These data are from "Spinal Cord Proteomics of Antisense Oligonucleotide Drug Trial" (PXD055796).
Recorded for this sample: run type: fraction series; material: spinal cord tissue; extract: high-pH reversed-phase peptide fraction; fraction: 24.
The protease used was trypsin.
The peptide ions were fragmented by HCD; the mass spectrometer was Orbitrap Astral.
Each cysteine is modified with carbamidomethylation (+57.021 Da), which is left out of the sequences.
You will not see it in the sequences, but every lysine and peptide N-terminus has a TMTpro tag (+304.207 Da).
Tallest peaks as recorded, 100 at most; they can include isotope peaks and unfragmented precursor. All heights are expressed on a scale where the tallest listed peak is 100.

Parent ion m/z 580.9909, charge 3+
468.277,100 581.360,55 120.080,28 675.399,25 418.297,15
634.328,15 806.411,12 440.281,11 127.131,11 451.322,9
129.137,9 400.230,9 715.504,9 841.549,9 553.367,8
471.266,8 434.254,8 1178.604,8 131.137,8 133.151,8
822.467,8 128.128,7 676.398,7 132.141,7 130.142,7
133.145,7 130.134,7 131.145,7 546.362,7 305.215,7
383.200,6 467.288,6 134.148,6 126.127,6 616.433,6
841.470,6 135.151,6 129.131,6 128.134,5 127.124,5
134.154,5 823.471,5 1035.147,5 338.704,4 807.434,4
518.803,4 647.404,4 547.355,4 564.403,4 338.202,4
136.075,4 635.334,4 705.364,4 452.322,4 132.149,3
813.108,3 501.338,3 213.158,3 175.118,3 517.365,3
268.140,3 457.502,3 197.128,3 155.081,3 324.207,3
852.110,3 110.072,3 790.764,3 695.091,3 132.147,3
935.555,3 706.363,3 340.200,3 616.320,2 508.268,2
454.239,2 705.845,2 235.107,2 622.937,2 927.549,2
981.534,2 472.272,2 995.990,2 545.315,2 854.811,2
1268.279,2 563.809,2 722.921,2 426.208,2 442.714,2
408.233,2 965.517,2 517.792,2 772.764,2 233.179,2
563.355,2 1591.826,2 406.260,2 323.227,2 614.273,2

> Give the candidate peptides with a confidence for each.
#1 LQEFLTAYAPGAR (prob. 99%)

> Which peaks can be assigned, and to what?
Imm-F at 120.08, tag reporter at 126.13, tag reporter at 127.12, tag reporter at 127.13, tag reporter at 128.13, tag reporter at 128.13, tag reporter at 129.13, tag reporter at 129.14, tag reporter at 130.13, tag reporter at 130.14, tag reporter at 131.14, tag reporter at 131.15, tag reporter at 132.14, tag reporter at 132.15, tag reporter at 132.15, tag reporter at 133.15, tag reporter at 133.15, tag reporter at 134.15, tag reporter at 134.15, tag reporter at 135.15, Imm-Y at 136.08, y1 at 175.12, intact tag at 305.22, y4-NH3 at 383.20, y4 at 400.23, b1 at 418.30, y5-NH3 at 454.24, y5 at 471.27, y5 iso1 at 472.27, b2 at 546.36, y6 at 634.33, y6 iso1 at 635.33, a3 at 647.40, b3 at 675.40, b3 iso1 at 676.40, y7 at 705.36, y7 iso1 at 706.36, y8 at 806.41, b4 at 822.47, b4 iso1 at 823.47, b5 at 935.56